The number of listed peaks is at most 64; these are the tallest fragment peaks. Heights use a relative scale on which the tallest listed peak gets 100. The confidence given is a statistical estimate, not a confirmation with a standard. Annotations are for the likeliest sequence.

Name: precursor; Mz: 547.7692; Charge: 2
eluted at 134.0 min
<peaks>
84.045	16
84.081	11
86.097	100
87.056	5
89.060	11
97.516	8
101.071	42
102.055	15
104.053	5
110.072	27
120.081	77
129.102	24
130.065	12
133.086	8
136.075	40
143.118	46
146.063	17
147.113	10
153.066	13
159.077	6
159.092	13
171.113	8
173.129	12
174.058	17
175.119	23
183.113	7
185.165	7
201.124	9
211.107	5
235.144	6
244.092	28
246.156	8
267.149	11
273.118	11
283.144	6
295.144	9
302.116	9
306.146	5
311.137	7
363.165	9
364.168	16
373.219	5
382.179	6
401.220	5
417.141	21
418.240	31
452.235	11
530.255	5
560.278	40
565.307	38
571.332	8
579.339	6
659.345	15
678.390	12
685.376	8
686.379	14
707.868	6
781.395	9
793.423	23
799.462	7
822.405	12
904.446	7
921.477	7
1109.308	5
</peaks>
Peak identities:
- y1 +R, 175.12
- y4 +GSV, 418.24
- y5 +F, 565.31
- y6 +L, 678.39
- y7 +D, 793.42
- y8 +Q, 921.48
- b1 +[Acetyl]-M, 174.06
- b2 +Q, 302.12
- b3 +D, 417.14
- y8-17, 904.45
- y8-18(2+), 452.24
- a1, 146.06
- Imm-Q-17, 84.05
- Imm-L/I, 86.10
- Imm-Q, 101.07
- Imm-M, 104.05
- Imm-F, 120.08
Peptide: [Acetyl]-MQDLFGSVR
Est. probability: 0.99
Chemical formula: C47H75N13O15S
Error: +1.1 ppm
Bonds covered: 6 of 8
Observed mass: 1093.524 Da
Residues the ladder does not order: G6-V8

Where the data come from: Sample source (organism): Arabidopsis thaliana. Experimental condition: material: seedlings; time: 8 days growth, 6 h biotin labelling; medium: liquid medium; extract: streptavidin-purified biotinylated proteins, on-bead trypsin digest. The enzyme used for digestion was trypsin. The spectra were recorded on Q Exactive Plus.